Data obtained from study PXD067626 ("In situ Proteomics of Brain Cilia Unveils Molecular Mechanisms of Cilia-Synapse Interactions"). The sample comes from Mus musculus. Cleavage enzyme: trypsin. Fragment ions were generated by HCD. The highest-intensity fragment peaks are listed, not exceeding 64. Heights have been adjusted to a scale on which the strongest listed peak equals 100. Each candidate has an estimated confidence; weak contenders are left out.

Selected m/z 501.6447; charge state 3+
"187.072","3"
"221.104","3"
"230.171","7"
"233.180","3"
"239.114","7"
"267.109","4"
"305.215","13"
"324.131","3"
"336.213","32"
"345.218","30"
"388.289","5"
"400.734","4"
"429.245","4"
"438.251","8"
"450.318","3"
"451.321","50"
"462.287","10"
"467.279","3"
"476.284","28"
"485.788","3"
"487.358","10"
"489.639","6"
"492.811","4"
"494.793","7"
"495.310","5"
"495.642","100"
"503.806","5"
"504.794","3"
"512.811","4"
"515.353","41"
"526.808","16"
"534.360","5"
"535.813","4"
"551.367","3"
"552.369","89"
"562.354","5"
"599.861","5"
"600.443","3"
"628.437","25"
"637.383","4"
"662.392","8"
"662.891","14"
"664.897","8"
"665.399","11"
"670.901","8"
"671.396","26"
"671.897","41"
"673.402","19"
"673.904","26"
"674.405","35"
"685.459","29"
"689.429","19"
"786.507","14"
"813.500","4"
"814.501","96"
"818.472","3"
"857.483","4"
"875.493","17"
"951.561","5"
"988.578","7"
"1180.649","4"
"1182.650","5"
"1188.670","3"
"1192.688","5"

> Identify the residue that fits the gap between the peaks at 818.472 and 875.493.
Subtraction gives 57.021, which matches the residue mass of glycine (G) (57.021).

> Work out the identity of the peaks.
451.321 [y1 +K[TMTpro]]; 552.369 [y2 +T]; 689.429 [y3 +H]; 345.218 [y3 2+]; 818.472 [y4 +E]; 875.493 [y5 +G]; 438.251 [y5 2+]; 988.578 [y6 +L]; 494.793 [y6 2+]; 515.353 [b2 +[TMTpro]-PI]; 628.437 [b3 +L]; 685.459 [b4 +G]; 814.501 [b5 +E]; 951.561 [b6 +H]; 476.284 [b6 2+]; 526.808 [b7 2+ +T]; 534.360 [y2-H2O]; 336.213 [y3-H2O 2+]; 400.734 [y4-H2O 2+]; 857.483 [y5-H2O]; 429.245 [y5-H2O 2+]; 485.788 [y6-H2O 2+]; 467.279 [b6-H2O 2+]; 487.358 [a2]; 600.443 [a3]; 786.507 [a5]; 495.642 [parent-H2O 3+]; 187.072 [internal GE]; 221.104 [internal HT-H2O]; 239.114 [internal HT]; 267.109 [internal EH]; 324.131 [internal GEH]; 305.215 [intact tag]

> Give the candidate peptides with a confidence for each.
#1 [TMTpro]-PILGEHTK[TMTpro] (0.99)

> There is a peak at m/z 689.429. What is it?
m/z 689.429, ion y3, the last 3 residues (HTK), charge 1+.

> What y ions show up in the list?
y1, y2, y3, y4, y5 and y6.